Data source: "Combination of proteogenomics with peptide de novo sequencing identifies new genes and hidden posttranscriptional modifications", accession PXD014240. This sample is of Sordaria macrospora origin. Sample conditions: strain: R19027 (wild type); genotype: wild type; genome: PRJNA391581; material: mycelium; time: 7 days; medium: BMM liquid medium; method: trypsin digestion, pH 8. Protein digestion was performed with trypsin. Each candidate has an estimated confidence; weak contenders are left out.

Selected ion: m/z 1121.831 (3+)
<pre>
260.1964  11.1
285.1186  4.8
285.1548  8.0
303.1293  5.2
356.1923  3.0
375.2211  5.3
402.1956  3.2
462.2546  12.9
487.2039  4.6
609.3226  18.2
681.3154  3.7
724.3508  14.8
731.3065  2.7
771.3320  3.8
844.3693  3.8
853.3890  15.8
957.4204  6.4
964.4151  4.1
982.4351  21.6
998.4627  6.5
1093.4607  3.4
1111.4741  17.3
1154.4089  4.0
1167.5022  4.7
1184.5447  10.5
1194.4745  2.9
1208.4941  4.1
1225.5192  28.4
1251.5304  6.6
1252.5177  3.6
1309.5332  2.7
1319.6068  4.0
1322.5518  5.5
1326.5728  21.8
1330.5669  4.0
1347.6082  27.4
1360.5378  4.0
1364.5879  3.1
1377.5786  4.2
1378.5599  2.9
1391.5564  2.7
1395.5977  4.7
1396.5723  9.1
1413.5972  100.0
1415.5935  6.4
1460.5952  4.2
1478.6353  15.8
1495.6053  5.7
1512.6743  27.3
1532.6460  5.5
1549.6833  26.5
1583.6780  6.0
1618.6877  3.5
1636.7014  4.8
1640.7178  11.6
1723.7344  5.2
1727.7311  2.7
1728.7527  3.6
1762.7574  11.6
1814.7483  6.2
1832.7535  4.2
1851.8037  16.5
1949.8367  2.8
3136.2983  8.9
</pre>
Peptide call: NLGANDIYHWYMASSGAVSTNEEEDFSDLK (99%)
Modifications: none | Bond coverage: 22 of 29 | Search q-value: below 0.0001 | Protein: Scavenger mRNA decapping enzyme (SMACR_07057, A0A8S8ZF18) | Taxon: Sordaria macrospora | Measured neutral mass: 3362.471 Da | Stretches of unproven order: N1-L2, N5-H9, G16-A17, L29-K30
Peak identities:
260.20  y2
285.12  int. STN-H2O
285.15  b3
303.13  int. STN
356.19  b4
375.22  y3
402.20  int. VSTN
462.25  y4
487.20  int. YHW
609.32  y5
681.32  b7-NH3
724.35  y6
731.31  b12-NH3^2
844.37  b8-NH3
853.39  y7
964.42  y8-H2O
982.44  y8
998.46  b9
1093.46  y9-H2O
1111.47  y9
1167.50  b10-NH3
1184.54  b10
1208.49  y10-NH3
1225.52  y10
1309.53  y11-NH3
1319.61  a11
1326.57  y11
1330.57  b11-NH3
1347.61  b11
1395.60  y12-H2O
1396.57  y12-NH3
1413.60  y12
1478.64  b12
1512.67  y13
1532.65  b13-NH3
1549.68  b13
1618.69  b14-H2O
1636.70  b14
1640.72  y15
1723.73  b15
1727.73  y16
1762.76  b16-H2O
1851.80  b17
3136.30  y28